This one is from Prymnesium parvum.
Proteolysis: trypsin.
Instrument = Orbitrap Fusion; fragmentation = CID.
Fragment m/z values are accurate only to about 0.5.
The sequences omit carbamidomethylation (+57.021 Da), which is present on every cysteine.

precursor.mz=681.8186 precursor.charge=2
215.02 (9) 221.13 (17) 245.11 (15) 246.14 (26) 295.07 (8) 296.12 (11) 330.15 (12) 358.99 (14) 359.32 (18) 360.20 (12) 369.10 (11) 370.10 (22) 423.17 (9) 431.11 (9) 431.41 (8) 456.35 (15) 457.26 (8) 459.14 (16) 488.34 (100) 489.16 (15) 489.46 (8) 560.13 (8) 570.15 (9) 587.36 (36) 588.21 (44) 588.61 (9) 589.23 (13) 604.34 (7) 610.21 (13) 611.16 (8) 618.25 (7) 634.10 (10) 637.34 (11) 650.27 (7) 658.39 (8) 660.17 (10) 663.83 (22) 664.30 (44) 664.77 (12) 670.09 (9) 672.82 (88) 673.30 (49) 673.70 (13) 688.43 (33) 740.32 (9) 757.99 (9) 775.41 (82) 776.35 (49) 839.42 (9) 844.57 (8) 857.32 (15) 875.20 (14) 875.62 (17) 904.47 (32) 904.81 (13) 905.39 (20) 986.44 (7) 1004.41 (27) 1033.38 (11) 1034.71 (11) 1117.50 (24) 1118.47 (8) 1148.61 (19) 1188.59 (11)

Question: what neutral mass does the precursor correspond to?
Multiplying (m/z − 1.00728) by 2 gives a neutral mass of 1361.623 Da.

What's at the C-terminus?
It is arginine (R).

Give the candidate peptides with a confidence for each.
VDDEESTVELAR (confident, 99%)

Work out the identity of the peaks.
215.02: b2
246.14: y2
330.15: b3
359.32: y3
431.11: a4
459.14: b4
488.34: y4
489.16: y4 iso1
570.15: b5-H2O
587.36: y5
588.21: b5
672.82: prec-H2O++
688.43: y6
775.41: y7
857.32: b8-H2O
904.47: y8
986.44: b9-H2O
1004.41: b9
1033.38: y9
1117.50: b10
1118.47: b10 iso1
1148.61: y10
1188.59: b11

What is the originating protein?
Phosphoinositide phospholipase C (AB1Y20_015212, A0AB34K031), residues 165 to 176.

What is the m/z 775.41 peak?
At m/z 775.41: y7, corresponding to the last 7 residues (STVELAR), charge 1+.